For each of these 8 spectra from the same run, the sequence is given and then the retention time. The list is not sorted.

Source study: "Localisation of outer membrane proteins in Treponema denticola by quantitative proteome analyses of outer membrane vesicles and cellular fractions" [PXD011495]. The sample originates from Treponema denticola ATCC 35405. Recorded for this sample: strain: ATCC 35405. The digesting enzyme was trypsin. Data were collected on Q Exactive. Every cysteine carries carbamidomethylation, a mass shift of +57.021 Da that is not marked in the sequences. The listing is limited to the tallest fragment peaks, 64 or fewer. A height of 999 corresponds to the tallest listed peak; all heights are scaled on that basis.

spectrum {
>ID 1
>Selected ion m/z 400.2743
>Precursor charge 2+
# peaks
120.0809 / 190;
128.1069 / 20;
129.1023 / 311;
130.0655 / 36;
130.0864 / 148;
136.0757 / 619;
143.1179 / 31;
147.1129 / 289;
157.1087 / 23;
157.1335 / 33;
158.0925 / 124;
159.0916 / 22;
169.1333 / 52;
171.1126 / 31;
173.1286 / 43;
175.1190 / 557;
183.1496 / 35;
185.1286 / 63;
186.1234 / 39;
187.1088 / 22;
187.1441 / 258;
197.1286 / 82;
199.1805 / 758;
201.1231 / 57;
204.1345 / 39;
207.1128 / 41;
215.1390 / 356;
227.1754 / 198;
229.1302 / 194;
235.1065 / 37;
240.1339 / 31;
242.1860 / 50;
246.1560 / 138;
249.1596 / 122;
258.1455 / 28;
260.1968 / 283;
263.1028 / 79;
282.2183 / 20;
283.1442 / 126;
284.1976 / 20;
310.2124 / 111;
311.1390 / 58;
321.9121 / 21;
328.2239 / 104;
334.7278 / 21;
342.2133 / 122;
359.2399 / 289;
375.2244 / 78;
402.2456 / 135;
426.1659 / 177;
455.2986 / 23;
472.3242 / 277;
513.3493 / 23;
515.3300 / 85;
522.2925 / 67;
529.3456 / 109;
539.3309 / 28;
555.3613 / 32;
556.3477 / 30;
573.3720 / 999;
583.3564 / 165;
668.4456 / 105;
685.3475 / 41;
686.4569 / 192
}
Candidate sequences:
1. LLTLIAR - 98%
Annotation: {"y1-H2O": 157.1087, "int(IA-CO)": 157.1335, "y1-NH3": 158.0925, "y1": 175.1190, "int(IA)": 185.1286, "int(LT-CO)": 187.1441, "int(LT-H2O)": 197.1286, "a2": 199.1805, "int(LT)": 215.1390, "b2": 227.1754, "y2-NH3": 229.1302, "y2": 246.1560, "b3-H2O": 310.2124, "b3": 328.2239, "y6-H2O++": 334.7278, "y3-NH3": 342.2133, "y3": 359.2399, "y4-NH3": 455.2986, "y4": 472.3242, "y5-H2O": 555.3613, "y5-NH3": 556.3477, "y5": 573.3720, "y6-H2O": 668.4456, "y6": 686.4569}
RT (min): 59.9

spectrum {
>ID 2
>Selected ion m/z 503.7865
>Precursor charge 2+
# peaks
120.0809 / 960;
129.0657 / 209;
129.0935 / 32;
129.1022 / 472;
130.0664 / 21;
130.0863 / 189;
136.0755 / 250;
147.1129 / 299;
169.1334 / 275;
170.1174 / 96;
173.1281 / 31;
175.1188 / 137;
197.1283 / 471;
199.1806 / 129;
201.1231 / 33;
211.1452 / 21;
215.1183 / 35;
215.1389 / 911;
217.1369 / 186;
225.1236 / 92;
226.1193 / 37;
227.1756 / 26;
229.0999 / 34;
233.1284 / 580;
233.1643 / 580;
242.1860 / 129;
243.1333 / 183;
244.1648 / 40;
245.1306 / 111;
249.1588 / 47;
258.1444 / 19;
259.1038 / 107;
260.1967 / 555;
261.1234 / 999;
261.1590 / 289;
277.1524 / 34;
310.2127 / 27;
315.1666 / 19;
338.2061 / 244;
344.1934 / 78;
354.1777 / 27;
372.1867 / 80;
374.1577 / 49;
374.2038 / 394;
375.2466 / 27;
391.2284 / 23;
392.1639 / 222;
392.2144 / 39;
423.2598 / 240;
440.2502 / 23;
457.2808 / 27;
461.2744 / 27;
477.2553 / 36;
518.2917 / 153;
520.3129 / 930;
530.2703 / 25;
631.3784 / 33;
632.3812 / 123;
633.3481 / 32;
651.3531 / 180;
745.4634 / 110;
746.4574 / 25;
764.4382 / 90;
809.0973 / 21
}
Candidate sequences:
1. EILMPYLK - 99%
Annotation: {"y1-H2O": 129.1022, "y1-NH3": 130.0863, "Imm-Y": 136.0755, "y1": 147.1129, "a2": 215.1389, "b2-H2O": 225.1236, "y2-H2O": 242.1860, "b2": 243.1333, "y2": 260.1967, "b3-H2O": 338.2061, "int(MPY)": 392.1639, "y3": 423.2598, "y4": 520.3129, "y5": 651.3531, "y6": 764.4382}
RT (min): 70.3

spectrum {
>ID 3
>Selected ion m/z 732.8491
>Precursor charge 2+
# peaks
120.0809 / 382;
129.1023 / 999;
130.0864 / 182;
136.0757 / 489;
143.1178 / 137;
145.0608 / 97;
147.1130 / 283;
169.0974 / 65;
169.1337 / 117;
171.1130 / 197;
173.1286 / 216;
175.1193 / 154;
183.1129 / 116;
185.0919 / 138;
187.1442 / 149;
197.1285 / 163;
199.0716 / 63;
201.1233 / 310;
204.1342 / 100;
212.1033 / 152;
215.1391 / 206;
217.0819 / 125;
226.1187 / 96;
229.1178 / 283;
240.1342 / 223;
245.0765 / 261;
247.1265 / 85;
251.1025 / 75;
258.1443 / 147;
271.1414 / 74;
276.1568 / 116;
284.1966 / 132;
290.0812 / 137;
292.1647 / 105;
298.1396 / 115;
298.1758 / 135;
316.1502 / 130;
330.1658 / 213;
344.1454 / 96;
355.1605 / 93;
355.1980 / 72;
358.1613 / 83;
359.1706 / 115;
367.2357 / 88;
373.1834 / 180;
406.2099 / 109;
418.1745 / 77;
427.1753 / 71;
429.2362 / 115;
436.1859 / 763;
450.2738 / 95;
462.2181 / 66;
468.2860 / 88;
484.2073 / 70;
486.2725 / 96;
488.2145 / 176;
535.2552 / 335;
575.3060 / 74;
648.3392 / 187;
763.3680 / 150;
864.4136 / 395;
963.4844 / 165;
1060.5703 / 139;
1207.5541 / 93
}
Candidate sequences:
1. GSLDEVTDIVCEK - 99%
Annotation: {"y1-H2O": 129.1023, "y1-NH3": 130.0864, "b2": 145.0608, "y1": 147.1130, "b3-H2O": 240.1342, "b3": 258.1443, "y2": 276.1568, "int(SLD-H2O)": 298.1396, "int(SLD)": 316.1502, "int(EVT)": 330.1658, "int(DEV)": 344.1454, "b4-H2O": 355.1605, "int(LDE)": 358.1613, "y6-H2O++": 373.1834, "y3-H2O": 418.1745, "int(VTDI)": 429.2362, "y3": 436.1859, "b5-H2O": 484.2073, "int(DIVC)": 488.2145, "y4": 535.2552, "y5": 648.3392, "y6": 763.3680, "y7": 864.4136, "y8": 963.4844, "y10": 1207.5541}
RT (min): 67.9

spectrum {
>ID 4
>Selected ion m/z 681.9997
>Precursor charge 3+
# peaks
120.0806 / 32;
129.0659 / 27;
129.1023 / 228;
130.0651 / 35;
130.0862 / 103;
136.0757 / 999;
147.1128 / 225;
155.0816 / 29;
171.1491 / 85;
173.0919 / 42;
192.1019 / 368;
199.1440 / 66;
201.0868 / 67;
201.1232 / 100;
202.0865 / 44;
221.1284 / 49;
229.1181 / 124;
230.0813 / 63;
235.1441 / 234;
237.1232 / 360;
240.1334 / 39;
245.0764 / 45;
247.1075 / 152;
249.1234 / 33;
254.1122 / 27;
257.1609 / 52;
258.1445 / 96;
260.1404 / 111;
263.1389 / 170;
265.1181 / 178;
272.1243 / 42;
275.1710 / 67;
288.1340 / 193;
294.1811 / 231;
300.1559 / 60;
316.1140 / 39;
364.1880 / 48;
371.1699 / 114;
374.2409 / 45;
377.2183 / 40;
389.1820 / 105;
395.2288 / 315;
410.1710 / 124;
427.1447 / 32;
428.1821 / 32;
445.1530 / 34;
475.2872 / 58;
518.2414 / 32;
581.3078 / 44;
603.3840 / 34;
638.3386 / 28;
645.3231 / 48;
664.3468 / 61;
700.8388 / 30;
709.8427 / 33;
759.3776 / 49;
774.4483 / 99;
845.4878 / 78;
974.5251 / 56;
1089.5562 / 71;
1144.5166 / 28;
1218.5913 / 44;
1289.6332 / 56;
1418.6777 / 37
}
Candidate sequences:
1. YTYVVEAEDEAGNKTVQK - 99%
Annotation: {"int(AG)": 129.0659, "y1-H2O": 129.1023, "y1-NH3": 130.0862, "Imm-Y": 136.0757, "y1": 147.1128, "int(VV-CO)": 171.1491, "int(EA-CO)": 173.0919, "int(VV)": 199.1440, "int(EA)": 201.0868, "int(TV)": 201.1232, "int(VE)": 229.1181, "int(YV-CO)": 235.1441, "a2": 237.1232, "int(ED)": 245.0764, "b2-H2O": 247.1075, "y2-H2O": 257.1609, "y2-NH3": 258.1445, "int(YV)": 263.1389, "b2": 265.1181, "y2": 275.1710, "int(VEA)": 300.1559, "int(AED)": 316.1140, "int(TYV)": 364.1880, "y3": 374.2409, "b3-H2O": 410.1710, "b3": 428.1821, "y4": 475.2872, "y5": 603.3840, "y12++": 645.3231, "y13-H2O++": 700.8388, "y13++": 709.8427, "y14++": 759.3776, "y7": 774.4483, "y8": 845.4878, "y9": 974.5251, "y10": 1089.5562, "y11": 1218.5913, "y12": 1289.6332, "y13": 1418.6777}
RT (min): 43.4

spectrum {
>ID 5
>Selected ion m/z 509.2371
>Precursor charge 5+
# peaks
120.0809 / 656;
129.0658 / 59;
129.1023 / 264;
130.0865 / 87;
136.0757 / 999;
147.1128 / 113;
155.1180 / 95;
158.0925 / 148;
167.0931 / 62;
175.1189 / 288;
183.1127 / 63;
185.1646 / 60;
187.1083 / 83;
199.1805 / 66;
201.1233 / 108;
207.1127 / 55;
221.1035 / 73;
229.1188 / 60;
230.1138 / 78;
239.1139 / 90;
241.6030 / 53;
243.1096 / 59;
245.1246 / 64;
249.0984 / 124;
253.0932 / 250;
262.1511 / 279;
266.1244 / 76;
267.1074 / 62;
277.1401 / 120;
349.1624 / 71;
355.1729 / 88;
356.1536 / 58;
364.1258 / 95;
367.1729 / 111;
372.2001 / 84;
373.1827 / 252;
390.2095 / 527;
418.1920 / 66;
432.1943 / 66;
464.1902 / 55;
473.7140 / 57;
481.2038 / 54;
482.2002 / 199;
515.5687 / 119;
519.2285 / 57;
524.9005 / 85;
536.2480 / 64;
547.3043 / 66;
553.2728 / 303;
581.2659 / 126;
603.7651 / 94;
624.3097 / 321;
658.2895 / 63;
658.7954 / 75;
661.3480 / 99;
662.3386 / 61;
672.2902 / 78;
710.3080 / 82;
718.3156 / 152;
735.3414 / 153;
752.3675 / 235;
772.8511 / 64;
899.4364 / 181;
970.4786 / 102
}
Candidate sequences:
1. TQHDVEVMTHEAGHAFQAYQSR - 99%
Annotation: {"Imm-F": 120.0809, "int(AG)": 129.0658, "Imm-Y": 136.0757, "y1-NH3": 158.0925, "y1": 175.1189, "int(VE-CO)": 201.1233, "int(TH-H2O)": 221.1035, "int(VE)": 229.1188, "b2": 230.1138, "int(TH)": 239.1139, "b4++": 241.6030, "y2-NH3": 245.1246, "int(HE-H2O)": 249.0984, "int(HD)": 253.0932, "y2": 262.1511, "int(QH)": 266.1244, "int(HE)": 267.1074, "y4++": 277.1401, "b3-H2O": 349.1624, "b3": 367.1729, "y3-H2O": 372.2001, "y3-NH3": 373.1827, "y3": 390.2095, "b4-H2O": 464.1902, "int(HDVE)": 481.2038, "b4": 482.2002, "b14+++": 524.9005, "y4-NH3": 536.2480, "y4": 553.2728, "b5": 581.2659, "y5": 624.3097, "b6": 710.3080, "b13++": 718.3156, "y6-NH3": 735.3414, "y6": 752.3675, "y7": 899.4364, "y8": 970.4786}
RT (min): 51.1

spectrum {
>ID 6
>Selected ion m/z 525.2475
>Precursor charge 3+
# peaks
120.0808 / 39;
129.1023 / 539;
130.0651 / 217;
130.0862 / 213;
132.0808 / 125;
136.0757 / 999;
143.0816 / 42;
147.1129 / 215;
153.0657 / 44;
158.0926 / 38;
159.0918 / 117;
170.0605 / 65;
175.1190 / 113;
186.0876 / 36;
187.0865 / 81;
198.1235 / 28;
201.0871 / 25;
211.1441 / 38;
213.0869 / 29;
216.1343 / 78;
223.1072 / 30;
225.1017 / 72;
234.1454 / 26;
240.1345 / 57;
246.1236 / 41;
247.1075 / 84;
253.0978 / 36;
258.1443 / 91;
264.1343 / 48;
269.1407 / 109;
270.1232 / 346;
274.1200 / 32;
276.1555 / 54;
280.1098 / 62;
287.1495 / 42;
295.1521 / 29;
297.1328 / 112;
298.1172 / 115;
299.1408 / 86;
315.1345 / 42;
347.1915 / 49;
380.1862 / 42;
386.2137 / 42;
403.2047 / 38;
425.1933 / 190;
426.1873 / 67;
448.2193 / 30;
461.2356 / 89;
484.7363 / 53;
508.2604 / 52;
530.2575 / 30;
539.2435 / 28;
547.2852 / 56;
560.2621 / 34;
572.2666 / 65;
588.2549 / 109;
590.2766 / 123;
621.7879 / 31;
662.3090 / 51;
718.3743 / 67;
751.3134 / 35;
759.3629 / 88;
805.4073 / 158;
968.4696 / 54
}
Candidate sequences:
1. QWQYYSKENAEK - 99%
Annotation: {"y1-H2O": 129.1023, "y1-NH3": 130.0862, "Imm-Y": 136.0757, "y1": 147.1129, "int(NA-CO)": 158.0926, "Imm-W": 159.0918, "int(NA)": 186.0876, "int(SK-H2O)": 198.1235, "int(AE)": 201.0871, "int(SK)": 216.1343, "y2-H2O": 258.1443, "y2": 276.1555, "a2": 287.1495, "b2-H2O": 297.1328, "b2-NH3": 298.1172, "y3": 347.1915, "y7++": 403.2047, "b3-H2O": 425.1933, "y4": 461.2356, "y8++": 484.7363, "y5-H2O": 572.2666, "b4-H2O": 588.2549, "y5": 590.2766, "y10-NH3++": 621.7879, "y6": 718.3743, "b5-H2O": 751.3134, "y7": 805.4073, "y8": 968.4696}
RT (min): 31.3

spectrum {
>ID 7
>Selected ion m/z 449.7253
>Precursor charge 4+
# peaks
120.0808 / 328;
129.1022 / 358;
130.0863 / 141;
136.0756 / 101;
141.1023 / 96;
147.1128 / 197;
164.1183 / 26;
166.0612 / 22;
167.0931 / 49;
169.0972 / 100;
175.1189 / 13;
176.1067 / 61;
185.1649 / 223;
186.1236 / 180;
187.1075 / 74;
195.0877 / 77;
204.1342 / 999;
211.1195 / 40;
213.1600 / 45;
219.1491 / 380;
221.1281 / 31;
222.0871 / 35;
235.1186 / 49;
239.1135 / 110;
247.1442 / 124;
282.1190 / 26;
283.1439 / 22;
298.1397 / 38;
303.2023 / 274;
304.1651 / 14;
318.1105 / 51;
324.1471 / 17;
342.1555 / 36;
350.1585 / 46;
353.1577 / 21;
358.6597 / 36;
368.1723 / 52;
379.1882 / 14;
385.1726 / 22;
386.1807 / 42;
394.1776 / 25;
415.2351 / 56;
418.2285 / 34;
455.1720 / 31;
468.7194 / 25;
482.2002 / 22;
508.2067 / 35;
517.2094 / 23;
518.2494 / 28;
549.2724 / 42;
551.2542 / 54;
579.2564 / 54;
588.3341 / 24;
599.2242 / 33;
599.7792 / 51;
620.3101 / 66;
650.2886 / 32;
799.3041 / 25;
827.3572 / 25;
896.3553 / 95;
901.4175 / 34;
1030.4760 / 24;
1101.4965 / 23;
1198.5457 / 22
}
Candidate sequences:
1. IVFTHPAESGHAMDVGK - 99%
Annotation: {"Imm-F": 120.0808, "y1-H2O": 129.1022, "y1-NH3": 130.0863, "int(PA-CO)": 141.1023, "y1": 147.1128, "int(GH-CO)": 167.0931, "int(PA)": 169.0972, "a2": 185.1649, "y2-H2O": 186.1236, "y2-NH3": 187.1075, "int(GH)": 195.0877, "y2": 204.1342, "int(TH-CO)": 211.1195, "b2": 213.1600, "int(VF-CO)": 219.1491, "int(HP)": 235.1186, "int(TH)": 239.1135, "int(VF)": 247.1442, "int(SGH)": 282.1190, "int(PAE)": 298.1397, "y3": 303.2023, "int(AMD)": 318.1105, "int(SGHA)": 353.1577, "int(FTH-H2O)": 368.1723, "y7++": 379.1882, "int(PAES)": 385.1726, "int(FTH)": 386.1807, "y4": 418.2285, "int(HAMD)": 455.1720, "y5": 549.2724, "y11++": 551.2542, "int(PAESGH)": 579.2564, "y12++": 599.7792, "y6": 620.3101, "y9": 901.4175, "y10": 1030.4760, "y11": 1101.4965, "y12": 1198.5457}
RT (min): 42.1

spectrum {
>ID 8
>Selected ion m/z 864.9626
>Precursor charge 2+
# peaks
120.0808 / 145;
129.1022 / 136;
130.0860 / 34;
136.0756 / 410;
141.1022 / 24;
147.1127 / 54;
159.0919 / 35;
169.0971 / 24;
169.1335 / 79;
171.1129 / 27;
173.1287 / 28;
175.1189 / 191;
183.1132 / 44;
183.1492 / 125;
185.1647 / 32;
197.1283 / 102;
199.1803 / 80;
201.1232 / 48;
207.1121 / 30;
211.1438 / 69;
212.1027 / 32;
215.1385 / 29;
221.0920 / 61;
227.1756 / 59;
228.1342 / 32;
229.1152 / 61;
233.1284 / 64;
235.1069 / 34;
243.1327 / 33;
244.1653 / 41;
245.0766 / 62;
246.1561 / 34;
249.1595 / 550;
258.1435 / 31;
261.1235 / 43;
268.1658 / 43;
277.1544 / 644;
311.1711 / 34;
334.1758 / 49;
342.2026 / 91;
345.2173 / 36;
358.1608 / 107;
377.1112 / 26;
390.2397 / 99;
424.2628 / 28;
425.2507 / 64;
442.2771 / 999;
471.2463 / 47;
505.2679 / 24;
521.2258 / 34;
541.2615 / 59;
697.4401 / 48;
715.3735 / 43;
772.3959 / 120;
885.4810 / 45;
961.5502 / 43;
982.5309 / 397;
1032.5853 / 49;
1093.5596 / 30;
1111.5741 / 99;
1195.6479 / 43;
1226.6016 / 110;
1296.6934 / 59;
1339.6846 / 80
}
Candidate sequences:
1. LYILDEPLGGTDPVAR - 99%
Annotation: {"Imm-Y": 136.0756, "int(PV-CO)": 169.1335, "int(LG)": 171.1129, "y1": 175.1189, "int(PL-CO)": 183.1492, "int(PV)": 197.1283, "int(IL-CO)": 199.1803, "int(PL)": 211.1438, "int(IL)": 227.1756, "int(LGG)": 228.1342, "int(DE)": 245.0766, "y2": 246.1561, "a2": 249.1595, "int(PLG)": 268.1658, "b2": 277.1544, "int(ILD)": 342.2026, "int(LDE)": 358.1608, "b3": 390.2397, "y4-NH3": 425.2507, "y4": 442.2771, "int(ILDE)": 471.2463, "int(YILD)": 505.2679, "int(PLGGTD)": 541.2615, "y7": 715.3735, "y8": 772.3959, "y9": 885.4810, "y10": 982.5309, "y11-H2O": 1093.5596, "y11": 1111.5741, "y12": 1226.6016, "y13": 1339.6846}
RT (min): 76.4